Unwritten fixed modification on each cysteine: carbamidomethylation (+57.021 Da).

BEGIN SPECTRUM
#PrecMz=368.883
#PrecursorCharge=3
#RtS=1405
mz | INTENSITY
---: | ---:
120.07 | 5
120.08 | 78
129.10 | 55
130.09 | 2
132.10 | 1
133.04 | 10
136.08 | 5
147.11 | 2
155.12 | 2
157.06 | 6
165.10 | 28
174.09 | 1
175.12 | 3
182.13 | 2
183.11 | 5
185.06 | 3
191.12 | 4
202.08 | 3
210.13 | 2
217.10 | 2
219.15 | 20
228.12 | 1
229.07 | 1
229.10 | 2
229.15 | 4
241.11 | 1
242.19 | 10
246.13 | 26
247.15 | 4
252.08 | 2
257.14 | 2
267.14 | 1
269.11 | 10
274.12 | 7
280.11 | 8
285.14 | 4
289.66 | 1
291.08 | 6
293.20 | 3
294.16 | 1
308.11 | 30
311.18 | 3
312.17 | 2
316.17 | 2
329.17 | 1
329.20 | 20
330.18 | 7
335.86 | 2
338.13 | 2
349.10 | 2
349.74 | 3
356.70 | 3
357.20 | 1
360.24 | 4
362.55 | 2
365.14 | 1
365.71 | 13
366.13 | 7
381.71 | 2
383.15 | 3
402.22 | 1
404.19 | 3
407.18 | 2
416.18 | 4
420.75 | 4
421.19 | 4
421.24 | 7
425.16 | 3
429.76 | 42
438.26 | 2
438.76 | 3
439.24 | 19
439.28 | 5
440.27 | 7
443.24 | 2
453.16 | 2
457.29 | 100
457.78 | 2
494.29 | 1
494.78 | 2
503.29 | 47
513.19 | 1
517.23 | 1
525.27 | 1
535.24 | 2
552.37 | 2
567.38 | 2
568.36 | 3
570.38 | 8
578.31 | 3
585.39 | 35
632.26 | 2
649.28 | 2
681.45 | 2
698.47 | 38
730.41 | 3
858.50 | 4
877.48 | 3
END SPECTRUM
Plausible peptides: {"VFCLKPGRK": "99%"}
Mods: only the fixed ones
Chemical formula: C50H85N15O11S
Theoretical neutral mass: 1103.6274 Da
Bonds covered: 7 of 8
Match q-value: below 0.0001
From protein: Large ribosomal subunit protein uL13 (LOC113507777, A0A7E5X019)
Protein positions: 128-136
Precursor neutral mass: 1103.627 Da
Residues whose order the peaks leave open: G7-R8
Ions assigned:
m/z 120.08: imm(F)
m/z 129.10: y_1-H2O
m/z 130.09: y_1-NH3
m/z 133.04: imm(C(cam))
m/z 147.11: y_1
m/z 219.15: a_2
m/z 229.15: y_4²⁺
m/z 242.19: int. LK
m/z 246.13: int. CL-CO
m/z 247.15: b_2
m/z 274.12: int. CL
m/z 280.11: int. FC-CO
m/z 293.20: y_5²⁺
m/z 308.11: int. FC
m/z 311.18: int. PGR
m/z 316.17: b_5-NH3²⁺
m/z 335.86: y_8³⁺
m/z 349.74: y_6²⁺
m/z 360.24: y_3
m/z 402.22: int. CLK
m/z 407.18: b_3
m/z 421.19: int. FCL
m/z 421.24: y_7-NH3²⁺
m/z 429.76: y_7²⁺
m/z 439.28: y_4-H2O
m/z 440.27: y_4-NH3
m/z 457.29: y_4
m/z 494.78: y_8-NH3²⁺
m/z 503.29: y_8²⁺
m/z 568.36: y_5-NH3
m/z 585.39: y_5
m/z 681.45: y_6-NH3
m/z 698.47: y_6
m/z 858.50: y_7

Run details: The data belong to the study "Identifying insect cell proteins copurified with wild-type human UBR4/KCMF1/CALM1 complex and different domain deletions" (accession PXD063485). Material from Trichoplusia ni was analysed. Sample conditions: strain: High Five cells; material: purified recombinant human UBR4/KCMF1/CALM1 complex with copurified insect proteins; extract: HisTrap affinity and size-exclusion purification. The digest was prepared with trypsin. Instrument: Orbitrap Exploris 480, HCD.